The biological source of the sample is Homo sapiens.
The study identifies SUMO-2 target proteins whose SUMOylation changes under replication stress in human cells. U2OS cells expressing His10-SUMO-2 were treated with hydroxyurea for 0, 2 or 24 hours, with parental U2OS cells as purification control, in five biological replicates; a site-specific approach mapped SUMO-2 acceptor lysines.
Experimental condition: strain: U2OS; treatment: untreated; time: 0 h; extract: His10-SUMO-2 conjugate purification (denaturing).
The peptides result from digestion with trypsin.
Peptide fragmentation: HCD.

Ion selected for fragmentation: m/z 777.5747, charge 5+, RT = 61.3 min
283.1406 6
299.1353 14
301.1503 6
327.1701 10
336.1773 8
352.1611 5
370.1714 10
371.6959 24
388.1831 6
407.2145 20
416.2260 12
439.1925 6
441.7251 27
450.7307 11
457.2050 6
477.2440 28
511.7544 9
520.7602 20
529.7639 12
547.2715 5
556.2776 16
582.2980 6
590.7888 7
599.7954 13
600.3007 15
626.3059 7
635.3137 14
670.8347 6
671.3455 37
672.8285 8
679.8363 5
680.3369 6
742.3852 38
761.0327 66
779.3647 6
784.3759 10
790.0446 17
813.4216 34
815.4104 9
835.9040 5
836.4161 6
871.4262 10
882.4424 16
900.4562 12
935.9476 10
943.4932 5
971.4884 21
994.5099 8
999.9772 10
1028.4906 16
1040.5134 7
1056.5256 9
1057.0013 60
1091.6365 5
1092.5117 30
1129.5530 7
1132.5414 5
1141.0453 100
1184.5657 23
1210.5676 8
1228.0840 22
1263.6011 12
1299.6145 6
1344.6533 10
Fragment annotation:
m/z 779.36: y12^2
m/z 835.90: y13^2 +L
m/z 871.43: y14^2 +A
m/z 935.95: y15^2 +E
m/z 999.98: y17^2 +GA
m/z 1028.49: y18^2 +G
m/z 1057.00: y19^2 +G
m/z 1092.51: y20^2 +A
m/z 1141.05: y21^2 +P
m/z 761.03: y21^3
m/z 1184.57: y22^2 +S
m/z 790.04: y22^3
m/z 1228.08: y23^2 +S
m/z 1263.60: y24^2 +A
m/z 416.23: b4
m/z 671.35: b7 +PSA
m/z 336.18: b7^2
m/z 742.39: b8 +A
m/z 371.70: b8^2
m/z 813.42: b9 +A
m/z 407.21: b9^2
m/z 900.46: b10 +S
m/z 450.73: b10^2
m/z 971.49: b11 +A
m/z 529.76: b12^2 +S
m/z 1129.55: b13 +A
m/z 679.84: b16^2 +SAA
m/z 1132.54: y21-NH3^2
m/z 582.30: b6-H2O
m/z 327.17: b7-H2O^2
m/z 882.44: b10-H2O
m/z 441.73: b10-H2O^2
m/z 477.24: b11-H2O^2
m/z 1040.51: b12-H2O
m/z 520.76: b12-H2O^2
m/z 556.28: b13-H2O^2
m/z 599.80: b14-H2O^2
m/z 635.31: b15-H2O^2
m/z 670.83: b16-H2O^2
m/z 943.49: a11
m/z 283.14: internal PAGG
m/z 301.15: internal SAAA
m/z 600.30: b14-H2O^2 iso1
m/z 680.34: b16^2 iso1
Best match: RSTAPSAAASASASAAASSPAGGGAEALELLEHC(+57.02)GVC(+57.02)RER - very high, 99%
Mods: carbamidomethylation on C34 and carbamidomethylation on C37; Chemical formula: C156H259N53O59S2; Monoisotopic mass: 3882.8337 Da; Intensity explained: 85%; Backbone bonds with an ion: 20 of 39; From protein: Transcription intermediary factor 1-beta (TRIM28, Q13263); Residues: 32-71; Protein's organism: Homo sapiens; Observed mass: 3882.837 Da